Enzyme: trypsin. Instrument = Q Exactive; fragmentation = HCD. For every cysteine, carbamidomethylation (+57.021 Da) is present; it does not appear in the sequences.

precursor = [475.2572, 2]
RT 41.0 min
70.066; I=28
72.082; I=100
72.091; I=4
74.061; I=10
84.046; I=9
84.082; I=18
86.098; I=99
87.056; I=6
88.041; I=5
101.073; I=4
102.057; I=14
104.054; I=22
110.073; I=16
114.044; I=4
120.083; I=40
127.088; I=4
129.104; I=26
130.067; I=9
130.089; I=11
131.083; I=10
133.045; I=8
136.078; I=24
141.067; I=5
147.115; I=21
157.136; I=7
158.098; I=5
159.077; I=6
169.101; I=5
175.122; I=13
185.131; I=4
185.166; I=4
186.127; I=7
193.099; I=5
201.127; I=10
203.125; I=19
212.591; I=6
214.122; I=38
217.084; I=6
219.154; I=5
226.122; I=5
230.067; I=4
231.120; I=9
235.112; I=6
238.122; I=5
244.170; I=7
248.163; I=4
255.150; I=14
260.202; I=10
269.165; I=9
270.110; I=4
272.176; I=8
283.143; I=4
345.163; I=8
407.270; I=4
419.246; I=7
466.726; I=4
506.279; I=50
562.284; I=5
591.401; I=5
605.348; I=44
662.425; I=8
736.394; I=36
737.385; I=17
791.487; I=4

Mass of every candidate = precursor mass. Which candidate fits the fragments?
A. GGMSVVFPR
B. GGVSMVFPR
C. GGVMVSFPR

Pick C, GGVMVSFPR.

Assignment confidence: firm
Annotated peaks:
175.122	y1
272.176	y2
419.246	y3
506.279	y4
605.348	y5
736.394	y6
214.122	b3
345.163	b4
158.098	y1-NH3
255.150	y2-NH3
87.056	a2
186.127	a3
203.125	internal-VM-CO
231.120	internal-VM
235.112	internal-SF
70.066	imm(P)
72.082	imm(V)
104.054	imm(M)
120.083	imm(F)